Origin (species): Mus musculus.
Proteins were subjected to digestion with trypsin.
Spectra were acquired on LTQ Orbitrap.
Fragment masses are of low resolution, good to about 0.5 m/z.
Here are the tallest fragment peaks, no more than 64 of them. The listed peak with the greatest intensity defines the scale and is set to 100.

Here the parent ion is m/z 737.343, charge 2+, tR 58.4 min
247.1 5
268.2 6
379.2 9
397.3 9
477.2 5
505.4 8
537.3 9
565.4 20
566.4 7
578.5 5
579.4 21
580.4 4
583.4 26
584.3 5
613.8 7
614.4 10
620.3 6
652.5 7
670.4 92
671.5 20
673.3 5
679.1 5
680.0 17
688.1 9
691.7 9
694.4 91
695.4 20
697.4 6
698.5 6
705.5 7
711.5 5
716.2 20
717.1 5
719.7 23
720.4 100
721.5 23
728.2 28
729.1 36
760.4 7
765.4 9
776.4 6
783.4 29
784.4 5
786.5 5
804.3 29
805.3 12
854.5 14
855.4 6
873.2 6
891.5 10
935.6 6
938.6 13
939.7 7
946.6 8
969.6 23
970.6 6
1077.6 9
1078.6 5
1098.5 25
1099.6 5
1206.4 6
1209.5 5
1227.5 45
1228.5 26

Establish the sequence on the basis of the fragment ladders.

A neutral mass of 1472.671 Da follows from the precursor at m/z 737.343 with charge 2+.

With water plus a proton (19.018) as the starting point, the y ladder from the C-terminus reads:
y 268.2: +249.2 = residues left unassigned
y 397.3: +129.1 = E
y 583.4: +186.1 = W
y 670.4: +87.0 = S
y 783.4: +113.0 = L/I
y 854.5: +71.1 = A
y 969.6: +115.1 = D
y 1098.5: +128.9 = E
y 1227.5: +129.0 = E
Last y ion to MH+: 246.2 = a gap that fits D + M, or F + V, or M(+15.99) + V (order open)

From the N-terminus, the b series, with one proton (1.007) as its origin:
b2 247.1: +246.1 = a gap that fits D + M, or F + V, or M(+15.99) + V (order open)
b4 505.4: +258.3 = a gap consistent with E + E
b5 620.3: +114.9 = D
b7 804.3: +184.0 = a gap that fits A + L/I, or P + S (order open)
b8 891.5: +87.2 = S
b9 1077.6: +186.1 = W
b10 1206.4: +128.8 = E
From the final b ion to the whole peptide (MH+ minus water): 249.3 = residues left unassigned

That gives <246.1>EEDALSWE<249.2>; these steps do not settle the rest. L stands for leucine or isoleucine, which have the same mass.

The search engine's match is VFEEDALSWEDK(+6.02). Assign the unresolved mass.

246.1 Da is VF, whose residues add up to 246.137.
249.2 Da is DK(+6.02), whose residues add up to 249.142.
Total: 1472.677 Da calculated, 1472.671 Da from the precursor.

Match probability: 99%
Matched peaks: y2 268.2, y3 397.3, y4 583.4, y5 670.4, y6 783.4, y7 854.5, y8 969.6, y9 1098.5, y10 1227.5, y10^2 614.4, y11^2 688.1, b2 247.1, b4 505.4, b5 620.3, b7 804.3, b8 891.5, b9 1077.6, b10 1206.4, y3-H2O 379.2, y4-H2O 565.4, y6-H2O 765.4, y10-H2O 1209.5, b6-H2O 673.3, b7-H2O 786.5, a4 477.2, precursor-H2O^2 728.2, y4-H2O iso1 566.4, y4 iso1 584.3, y5 iso1 671.5, y6 iso1 784.4, b7 iso1 805.3, y7 iso1 855.4, y8 iso1 970.6, b9 iso1 1078.6, y9 iso1 1099.6, y10 iso1 1228.5